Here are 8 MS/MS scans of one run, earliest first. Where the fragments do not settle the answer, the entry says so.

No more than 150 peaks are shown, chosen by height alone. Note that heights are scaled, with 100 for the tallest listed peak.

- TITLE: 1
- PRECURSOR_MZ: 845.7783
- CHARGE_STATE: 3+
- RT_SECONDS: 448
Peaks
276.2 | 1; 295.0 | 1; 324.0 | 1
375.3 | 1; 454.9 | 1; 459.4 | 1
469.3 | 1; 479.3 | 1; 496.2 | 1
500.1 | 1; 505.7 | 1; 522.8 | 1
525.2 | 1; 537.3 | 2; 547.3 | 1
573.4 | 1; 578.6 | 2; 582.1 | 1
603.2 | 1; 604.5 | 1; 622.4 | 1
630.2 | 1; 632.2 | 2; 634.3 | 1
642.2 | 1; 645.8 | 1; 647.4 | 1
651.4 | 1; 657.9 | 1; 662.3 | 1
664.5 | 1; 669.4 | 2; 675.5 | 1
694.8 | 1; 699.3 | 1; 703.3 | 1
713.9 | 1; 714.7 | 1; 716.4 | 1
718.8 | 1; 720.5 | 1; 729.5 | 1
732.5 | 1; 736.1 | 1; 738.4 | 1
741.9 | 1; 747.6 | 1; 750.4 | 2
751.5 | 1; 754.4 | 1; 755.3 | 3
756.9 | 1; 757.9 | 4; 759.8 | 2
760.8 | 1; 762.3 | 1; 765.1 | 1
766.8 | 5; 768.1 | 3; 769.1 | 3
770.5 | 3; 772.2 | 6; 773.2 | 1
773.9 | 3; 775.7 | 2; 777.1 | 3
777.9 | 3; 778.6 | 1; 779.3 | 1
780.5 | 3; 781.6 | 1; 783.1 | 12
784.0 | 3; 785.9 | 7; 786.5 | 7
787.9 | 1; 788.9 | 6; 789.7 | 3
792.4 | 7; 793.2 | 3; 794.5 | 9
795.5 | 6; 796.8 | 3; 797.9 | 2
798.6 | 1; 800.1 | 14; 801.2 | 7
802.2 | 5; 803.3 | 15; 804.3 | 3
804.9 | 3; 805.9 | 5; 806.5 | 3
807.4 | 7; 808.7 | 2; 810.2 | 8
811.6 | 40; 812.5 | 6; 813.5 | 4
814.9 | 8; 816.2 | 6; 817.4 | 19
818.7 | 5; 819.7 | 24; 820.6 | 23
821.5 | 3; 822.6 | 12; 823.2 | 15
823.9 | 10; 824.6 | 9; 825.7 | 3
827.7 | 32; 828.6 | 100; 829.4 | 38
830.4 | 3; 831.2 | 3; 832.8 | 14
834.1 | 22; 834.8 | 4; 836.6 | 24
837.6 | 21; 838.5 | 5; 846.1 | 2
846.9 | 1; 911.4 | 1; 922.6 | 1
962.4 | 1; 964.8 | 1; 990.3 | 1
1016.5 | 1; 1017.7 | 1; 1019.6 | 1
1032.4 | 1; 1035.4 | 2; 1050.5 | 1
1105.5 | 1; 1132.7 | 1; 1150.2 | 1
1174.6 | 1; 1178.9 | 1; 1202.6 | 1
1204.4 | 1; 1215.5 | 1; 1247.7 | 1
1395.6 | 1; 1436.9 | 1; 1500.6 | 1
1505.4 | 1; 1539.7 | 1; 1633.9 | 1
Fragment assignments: none made
Best match: none found

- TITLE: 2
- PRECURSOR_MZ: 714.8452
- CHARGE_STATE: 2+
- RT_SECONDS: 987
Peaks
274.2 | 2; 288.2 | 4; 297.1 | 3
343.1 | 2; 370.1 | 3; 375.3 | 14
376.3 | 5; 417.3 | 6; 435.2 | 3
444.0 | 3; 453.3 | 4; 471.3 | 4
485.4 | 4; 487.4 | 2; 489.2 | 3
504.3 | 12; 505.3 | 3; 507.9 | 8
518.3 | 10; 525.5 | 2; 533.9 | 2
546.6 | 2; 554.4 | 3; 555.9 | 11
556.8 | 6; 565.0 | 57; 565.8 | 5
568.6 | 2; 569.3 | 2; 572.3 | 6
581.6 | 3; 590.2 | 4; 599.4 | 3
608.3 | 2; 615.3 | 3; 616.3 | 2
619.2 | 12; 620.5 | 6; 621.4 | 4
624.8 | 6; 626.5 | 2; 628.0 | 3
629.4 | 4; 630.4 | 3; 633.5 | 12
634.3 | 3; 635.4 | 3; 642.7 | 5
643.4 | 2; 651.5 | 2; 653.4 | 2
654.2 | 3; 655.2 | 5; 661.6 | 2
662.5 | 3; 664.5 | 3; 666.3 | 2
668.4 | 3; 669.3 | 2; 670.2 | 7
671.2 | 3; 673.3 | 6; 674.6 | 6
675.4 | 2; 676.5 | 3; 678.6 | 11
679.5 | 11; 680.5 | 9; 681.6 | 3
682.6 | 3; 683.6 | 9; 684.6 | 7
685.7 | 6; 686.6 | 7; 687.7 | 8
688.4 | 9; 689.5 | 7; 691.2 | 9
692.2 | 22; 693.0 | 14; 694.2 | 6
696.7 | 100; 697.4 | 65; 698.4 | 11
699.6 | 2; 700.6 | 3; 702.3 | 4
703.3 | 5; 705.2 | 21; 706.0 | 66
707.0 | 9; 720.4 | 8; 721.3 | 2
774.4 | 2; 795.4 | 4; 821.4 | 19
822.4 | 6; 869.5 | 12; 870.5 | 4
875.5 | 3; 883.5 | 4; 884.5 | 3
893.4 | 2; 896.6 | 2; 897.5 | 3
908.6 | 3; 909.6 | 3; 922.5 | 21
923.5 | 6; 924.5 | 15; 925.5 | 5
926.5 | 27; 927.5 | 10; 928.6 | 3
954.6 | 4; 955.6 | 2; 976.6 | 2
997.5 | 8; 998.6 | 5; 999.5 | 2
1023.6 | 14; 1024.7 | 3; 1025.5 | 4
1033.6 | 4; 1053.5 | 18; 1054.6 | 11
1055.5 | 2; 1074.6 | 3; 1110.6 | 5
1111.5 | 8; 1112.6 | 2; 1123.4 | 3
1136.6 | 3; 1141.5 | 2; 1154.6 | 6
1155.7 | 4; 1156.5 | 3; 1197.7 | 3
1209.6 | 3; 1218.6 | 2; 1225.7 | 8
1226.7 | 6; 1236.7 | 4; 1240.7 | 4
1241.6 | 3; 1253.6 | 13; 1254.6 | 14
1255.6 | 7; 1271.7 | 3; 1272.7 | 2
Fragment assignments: none made
Best match: not identified

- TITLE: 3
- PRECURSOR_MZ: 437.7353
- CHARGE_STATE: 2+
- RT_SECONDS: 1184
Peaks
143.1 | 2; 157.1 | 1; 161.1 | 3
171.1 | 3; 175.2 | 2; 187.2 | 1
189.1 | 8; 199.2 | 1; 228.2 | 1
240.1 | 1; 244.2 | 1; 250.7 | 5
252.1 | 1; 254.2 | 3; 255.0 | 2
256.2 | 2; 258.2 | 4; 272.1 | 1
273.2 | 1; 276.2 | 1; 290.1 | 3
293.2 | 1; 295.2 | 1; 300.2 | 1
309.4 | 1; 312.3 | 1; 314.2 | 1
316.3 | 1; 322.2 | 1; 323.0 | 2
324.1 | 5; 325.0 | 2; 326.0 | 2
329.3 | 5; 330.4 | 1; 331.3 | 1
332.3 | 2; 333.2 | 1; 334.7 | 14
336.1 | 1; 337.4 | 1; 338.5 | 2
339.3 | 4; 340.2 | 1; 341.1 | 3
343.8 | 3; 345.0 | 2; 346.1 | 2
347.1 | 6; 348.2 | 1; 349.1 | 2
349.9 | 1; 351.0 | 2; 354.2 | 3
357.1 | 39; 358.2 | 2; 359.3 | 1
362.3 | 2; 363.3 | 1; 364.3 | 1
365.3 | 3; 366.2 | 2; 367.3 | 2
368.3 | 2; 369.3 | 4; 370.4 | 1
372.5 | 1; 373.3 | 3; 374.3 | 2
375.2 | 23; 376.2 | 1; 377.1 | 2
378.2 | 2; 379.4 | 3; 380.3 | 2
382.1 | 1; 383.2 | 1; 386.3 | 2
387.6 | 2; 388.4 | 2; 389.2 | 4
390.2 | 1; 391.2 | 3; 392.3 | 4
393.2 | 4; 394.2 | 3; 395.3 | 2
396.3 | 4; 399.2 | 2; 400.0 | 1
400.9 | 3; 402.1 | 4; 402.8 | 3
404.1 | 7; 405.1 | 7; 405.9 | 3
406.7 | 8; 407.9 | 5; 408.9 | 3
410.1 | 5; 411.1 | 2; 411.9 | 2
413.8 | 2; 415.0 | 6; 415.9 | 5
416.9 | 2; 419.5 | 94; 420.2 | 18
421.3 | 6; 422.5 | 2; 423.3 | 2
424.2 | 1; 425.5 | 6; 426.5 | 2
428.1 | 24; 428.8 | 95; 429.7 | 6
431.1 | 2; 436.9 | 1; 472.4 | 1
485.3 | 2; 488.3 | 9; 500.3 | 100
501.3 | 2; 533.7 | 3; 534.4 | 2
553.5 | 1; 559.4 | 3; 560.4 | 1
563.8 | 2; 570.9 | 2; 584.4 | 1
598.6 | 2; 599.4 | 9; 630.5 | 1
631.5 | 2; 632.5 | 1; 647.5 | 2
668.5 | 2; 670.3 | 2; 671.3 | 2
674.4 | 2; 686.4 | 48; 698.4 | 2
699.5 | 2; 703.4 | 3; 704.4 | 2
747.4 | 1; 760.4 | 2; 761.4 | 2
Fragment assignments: 175.2 [y1]; 290.1 [y2]; 500.3 [y4]; 599.4 [y5]; 686.4 [y6]; 189.1 [b2]; 375.2 [b4]; 334.7 [y6-18(2+)]; 171.1 [b2-18]; 258.2 [b3-18]; 357.1 [b4-18]; 161.1 [a2]; 428.8 [prec-18(2+)]; 358.2 [b4-18 iso1]; 376.2 [b4 iso1]; 501.3 [y4 iso1]
Best match: STSVPIDR
Chance of being right: 95%
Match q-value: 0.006
Protein match: Methanogenesis regulatory protein FilR1 middle domain-containing protein (JK351_19240, A0A8T5CUN9)
Taxon: Haloferax volcanii
Stretches of unproven order: S1-T2, P5-I6

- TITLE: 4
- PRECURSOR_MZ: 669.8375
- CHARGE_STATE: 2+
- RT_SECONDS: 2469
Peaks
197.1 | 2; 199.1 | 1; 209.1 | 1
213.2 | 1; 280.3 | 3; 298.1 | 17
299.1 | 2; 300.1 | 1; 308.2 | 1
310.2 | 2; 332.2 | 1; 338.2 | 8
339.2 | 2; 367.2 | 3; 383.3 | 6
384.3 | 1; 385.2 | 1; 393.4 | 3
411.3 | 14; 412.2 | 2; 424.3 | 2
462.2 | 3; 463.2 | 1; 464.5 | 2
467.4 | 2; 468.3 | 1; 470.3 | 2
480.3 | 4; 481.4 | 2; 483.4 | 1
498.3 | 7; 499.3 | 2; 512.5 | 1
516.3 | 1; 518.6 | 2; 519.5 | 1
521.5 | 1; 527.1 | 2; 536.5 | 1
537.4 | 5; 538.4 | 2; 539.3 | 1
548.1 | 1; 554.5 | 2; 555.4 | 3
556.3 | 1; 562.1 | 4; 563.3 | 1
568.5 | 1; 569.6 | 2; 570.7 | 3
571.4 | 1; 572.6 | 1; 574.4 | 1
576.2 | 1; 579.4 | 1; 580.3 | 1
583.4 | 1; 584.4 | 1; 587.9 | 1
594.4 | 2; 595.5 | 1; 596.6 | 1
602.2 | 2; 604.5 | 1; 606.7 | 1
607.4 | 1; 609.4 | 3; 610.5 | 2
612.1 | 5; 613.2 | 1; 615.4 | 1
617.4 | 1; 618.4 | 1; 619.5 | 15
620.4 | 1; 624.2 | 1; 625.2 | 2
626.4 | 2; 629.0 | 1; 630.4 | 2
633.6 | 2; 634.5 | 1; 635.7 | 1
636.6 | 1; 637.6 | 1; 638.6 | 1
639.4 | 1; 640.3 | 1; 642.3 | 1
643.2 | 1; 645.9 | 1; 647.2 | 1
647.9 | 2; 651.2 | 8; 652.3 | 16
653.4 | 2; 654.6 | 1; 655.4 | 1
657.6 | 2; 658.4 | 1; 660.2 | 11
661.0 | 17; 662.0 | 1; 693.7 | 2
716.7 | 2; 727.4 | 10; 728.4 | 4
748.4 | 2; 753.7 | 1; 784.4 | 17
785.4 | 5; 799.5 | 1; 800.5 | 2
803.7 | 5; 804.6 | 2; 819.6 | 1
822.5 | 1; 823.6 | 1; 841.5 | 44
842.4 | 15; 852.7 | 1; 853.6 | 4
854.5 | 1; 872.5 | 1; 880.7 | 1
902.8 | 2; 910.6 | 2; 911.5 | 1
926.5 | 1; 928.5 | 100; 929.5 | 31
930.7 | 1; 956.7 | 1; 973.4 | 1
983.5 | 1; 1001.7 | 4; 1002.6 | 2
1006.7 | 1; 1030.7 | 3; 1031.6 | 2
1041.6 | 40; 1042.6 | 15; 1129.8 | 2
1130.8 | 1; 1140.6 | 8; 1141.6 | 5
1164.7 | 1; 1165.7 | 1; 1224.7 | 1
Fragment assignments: none made
Best match: no peptide assigned

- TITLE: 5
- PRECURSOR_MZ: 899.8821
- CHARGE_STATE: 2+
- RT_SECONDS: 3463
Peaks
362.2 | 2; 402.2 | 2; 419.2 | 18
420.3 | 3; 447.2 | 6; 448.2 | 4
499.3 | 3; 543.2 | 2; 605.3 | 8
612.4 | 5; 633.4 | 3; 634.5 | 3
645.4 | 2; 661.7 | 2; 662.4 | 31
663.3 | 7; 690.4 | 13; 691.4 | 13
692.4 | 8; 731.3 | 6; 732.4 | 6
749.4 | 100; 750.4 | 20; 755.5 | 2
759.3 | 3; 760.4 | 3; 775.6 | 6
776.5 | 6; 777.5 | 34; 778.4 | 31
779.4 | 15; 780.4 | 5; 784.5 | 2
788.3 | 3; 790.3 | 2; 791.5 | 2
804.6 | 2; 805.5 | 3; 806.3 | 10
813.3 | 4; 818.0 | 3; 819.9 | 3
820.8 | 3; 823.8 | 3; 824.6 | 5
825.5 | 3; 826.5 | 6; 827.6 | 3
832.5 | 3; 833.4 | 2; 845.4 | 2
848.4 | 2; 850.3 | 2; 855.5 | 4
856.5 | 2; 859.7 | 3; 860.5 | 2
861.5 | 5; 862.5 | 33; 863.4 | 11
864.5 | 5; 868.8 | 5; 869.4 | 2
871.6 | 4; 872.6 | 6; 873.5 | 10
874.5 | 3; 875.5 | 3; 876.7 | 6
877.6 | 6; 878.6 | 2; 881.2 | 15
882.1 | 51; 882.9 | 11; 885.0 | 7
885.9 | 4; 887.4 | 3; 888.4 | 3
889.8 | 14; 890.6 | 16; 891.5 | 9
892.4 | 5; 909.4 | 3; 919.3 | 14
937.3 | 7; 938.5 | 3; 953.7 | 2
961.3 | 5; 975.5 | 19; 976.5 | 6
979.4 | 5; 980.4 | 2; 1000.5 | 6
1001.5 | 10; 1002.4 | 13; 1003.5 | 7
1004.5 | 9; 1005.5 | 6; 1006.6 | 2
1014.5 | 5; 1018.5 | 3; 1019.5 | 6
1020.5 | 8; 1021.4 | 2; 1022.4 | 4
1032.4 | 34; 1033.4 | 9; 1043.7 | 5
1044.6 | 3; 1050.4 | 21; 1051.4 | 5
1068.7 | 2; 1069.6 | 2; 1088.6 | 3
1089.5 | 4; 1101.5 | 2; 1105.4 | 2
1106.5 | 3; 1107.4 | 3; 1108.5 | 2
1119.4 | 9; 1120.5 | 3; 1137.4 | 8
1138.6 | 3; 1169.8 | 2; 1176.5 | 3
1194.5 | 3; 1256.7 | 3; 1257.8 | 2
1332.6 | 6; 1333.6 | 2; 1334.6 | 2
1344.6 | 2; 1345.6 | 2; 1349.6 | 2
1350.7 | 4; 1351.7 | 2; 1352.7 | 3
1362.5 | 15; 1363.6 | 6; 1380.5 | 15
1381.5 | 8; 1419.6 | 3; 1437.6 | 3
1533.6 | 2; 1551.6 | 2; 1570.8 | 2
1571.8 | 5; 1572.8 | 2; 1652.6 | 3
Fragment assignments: none made
Best match: not identified

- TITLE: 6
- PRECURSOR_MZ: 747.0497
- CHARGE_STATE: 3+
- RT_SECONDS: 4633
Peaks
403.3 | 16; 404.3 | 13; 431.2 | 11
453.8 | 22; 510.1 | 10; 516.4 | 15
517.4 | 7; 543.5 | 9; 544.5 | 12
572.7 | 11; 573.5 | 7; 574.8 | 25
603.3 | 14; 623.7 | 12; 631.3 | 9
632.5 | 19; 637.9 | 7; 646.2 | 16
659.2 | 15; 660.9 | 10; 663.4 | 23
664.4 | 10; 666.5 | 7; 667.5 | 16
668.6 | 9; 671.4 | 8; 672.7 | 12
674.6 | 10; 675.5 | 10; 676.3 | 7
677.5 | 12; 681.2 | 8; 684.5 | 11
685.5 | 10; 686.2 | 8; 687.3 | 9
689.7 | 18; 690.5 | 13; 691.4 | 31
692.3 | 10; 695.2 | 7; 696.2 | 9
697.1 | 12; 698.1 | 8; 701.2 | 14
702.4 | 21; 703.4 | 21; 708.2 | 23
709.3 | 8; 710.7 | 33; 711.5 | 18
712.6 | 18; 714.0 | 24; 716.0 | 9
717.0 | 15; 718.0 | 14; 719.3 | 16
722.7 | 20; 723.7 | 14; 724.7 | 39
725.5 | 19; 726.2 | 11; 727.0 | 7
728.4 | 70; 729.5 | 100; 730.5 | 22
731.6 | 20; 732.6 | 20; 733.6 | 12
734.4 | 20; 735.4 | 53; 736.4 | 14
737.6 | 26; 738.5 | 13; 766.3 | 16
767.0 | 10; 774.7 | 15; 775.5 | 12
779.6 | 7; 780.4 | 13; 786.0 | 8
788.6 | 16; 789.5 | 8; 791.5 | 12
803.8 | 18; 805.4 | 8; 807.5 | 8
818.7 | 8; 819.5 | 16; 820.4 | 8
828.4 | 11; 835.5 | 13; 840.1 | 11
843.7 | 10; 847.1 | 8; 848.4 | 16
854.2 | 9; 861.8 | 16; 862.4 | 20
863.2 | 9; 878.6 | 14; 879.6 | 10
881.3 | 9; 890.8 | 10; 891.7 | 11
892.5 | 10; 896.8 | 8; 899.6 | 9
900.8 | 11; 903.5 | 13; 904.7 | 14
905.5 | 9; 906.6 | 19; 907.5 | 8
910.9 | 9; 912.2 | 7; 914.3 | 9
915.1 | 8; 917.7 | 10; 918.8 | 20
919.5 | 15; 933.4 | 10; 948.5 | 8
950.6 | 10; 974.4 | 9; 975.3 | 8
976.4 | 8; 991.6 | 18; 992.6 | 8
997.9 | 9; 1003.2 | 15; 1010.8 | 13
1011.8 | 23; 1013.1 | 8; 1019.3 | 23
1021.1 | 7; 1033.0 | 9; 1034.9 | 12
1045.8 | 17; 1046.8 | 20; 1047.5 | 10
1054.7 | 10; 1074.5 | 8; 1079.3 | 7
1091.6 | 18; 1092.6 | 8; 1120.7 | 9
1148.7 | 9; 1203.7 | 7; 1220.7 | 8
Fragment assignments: none made
Best match: unidentified

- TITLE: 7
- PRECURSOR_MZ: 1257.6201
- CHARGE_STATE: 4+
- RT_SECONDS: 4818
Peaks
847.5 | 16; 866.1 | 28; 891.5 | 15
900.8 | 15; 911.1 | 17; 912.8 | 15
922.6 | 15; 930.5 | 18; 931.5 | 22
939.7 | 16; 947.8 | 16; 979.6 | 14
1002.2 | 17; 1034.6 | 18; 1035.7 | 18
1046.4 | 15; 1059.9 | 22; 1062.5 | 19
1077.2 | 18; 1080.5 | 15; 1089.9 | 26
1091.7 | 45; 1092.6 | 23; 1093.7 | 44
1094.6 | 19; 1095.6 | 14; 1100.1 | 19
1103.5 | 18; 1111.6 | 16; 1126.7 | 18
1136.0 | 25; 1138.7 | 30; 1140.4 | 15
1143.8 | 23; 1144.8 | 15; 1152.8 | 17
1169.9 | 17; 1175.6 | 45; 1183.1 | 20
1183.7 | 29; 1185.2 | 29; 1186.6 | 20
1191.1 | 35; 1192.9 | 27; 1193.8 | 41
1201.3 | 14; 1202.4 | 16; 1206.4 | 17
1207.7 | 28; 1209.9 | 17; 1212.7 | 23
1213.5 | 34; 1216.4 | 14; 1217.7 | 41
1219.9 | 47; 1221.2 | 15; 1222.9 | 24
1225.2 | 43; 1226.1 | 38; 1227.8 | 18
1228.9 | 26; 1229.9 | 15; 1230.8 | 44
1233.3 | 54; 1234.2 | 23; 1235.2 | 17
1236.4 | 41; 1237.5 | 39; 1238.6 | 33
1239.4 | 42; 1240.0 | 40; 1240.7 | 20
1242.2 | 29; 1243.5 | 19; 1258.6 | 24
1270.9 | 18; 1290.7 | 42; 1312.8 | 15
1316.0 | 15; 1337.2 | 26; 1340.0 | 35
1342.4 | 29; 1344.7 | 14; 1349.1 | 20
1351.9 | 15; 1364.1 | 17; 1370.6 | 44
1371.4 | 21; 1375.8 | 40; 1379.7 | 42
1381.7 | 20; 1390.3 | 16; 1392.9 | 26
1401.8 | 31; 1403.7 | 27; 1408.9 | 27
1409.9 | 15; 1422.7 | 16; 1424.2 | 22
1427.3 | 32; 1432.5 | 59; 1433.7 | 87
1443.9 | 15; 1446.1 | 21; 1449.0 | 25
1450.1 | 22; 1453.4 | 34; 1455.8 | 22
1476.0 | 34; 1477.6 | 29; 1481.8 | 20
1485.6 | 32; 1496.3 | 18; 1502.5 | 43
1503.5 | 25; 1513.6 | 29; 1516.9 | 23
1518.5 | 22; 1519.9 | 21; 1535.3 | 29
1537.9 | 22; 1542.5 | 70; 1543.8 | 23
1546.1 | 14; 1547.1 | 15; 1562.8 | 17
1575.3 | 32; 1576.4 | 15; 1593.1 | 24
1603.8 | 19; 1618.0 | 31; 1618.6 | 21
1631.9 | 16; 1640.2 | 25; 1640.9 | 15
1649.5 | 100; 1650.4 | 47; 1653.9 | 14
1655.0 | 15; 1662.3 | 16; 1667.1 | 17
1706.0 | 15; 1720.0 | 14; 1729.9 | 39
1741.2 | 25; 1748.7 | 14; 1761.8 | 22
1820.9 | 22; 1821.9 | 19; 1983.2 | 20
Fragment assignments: none made
Best match: not identified

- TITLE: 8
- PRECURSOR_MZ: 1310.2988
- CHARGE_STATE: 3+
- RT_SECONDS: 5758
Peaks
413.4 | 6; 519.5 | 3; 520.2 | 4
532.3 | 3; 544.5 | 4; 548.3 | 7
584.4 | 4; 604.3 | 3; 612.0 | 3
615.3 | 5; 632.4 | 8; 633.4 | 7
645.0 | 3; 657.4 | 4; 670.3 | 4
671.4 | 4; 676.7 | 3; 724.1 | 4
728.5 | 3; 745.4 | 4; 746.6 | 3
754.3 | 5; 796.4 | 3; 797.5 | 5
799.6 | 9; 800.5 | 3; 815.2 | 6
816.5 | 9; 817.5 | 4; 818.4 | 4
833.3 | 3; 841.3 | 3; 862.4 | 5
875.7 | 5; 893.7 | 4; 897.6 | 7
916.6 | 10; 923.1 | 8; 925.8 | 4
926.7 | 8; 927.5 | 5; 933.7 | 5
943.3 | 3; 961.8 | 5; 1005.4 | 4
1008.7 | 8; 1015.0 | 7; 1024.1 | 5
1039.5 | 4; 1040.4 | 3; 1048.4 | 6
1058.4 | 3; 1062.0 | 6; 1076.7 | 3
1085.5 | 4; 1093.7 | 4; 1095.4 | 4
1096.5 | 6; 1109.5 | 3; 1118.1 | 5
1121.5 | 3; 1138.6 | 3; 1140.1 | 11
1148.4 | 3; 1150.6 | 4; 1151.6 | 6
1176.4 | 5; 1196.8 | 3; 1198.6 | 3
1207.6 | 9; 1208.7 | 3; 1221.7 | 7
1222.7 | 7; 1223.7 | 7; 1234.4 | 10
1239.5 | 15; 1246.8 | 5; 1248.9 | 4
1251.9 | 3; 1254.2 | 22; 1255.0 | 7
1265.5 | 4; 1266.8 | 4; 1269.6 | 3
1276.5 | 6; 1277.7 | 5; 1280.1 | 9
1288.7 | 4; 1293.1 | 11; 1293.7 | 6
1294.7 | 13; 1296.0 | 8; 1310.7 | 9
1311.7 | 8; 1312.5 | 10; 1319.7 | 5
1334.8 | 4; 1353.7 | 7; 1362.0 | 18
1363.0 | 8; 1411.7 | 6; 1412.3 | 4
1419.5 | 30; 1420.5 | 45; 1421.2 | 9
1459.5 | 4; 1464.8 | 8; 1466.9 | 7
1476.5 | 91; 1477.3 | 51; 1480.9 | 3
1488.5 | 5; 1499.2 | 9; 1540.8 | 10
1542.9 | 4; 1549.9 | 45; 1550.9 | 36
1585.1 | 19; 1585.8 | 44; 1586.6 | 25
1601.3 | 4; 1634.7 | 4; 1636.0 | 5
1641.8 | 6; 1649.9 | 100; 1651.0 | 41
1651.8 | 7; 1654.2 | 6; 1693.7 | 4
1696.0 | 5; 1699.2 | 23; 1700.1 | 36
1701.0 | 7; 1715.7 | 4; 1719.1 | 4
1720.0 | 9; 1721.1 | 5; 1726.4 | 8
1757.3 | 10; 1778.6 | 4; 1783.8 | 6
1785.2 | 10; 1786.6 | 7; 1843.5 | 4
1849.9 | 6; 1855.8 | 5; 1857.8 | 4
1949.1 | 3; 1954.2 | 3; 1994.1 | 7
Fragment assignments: 1150.6 [y11]; 1221.7 [y12]; 1334.8 [y13]; 1849.9 [y18]; 1362.0 [y26(2+)]; 1419.5 [y27(2+)]; 1585.1 [y30(2+)]; 1699.2 [y32(2+)]; 632.4 [b6]; 1207.6 [b11]; 1294.7 [b12]; 1499.2 [b28(2+)]; 799.6 [y8-18]; 916.6 [y18-18(2+)]; 800.5 [y8-18 iso1]; 1208.7 [b11 iso1]
Best match: DVFGNVEAFLDSEEVSDLIGSELELAFADSPSDVGKK
Chance of being right: 90%
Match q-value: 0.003
Protein match: Vitamin B12-dependent ribonucleotide reductase (JK351_13515, A0A8T5CFG5)
Taxon: Haloferax volcanii
Stretches of unproven order: D1-N5, A8-L10, E13-I19, G20-E24, F27-A28, D29-K37

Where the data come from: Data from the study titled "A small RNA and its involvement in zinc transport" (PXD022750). The sample comes from Haloferax volcanii. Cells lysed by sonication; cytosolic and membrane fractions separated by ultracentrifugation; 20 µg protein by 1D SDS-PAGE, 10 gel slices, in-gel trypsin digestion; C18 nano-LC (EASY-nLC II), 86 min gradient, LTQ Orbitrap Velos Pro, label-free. Sample conditions: strain: H66; genotype: wild type; material: cells; extract: cytosolic fraction; medium: Hv-Ca medium with uracil; time: exponential phase (OD650 0.6-0.74). Digestion of the proteins employed trypsin. Acquired on LTQ Orbitrap Velos with CID. MS2 resolution: low (0.5 m/z tolerance).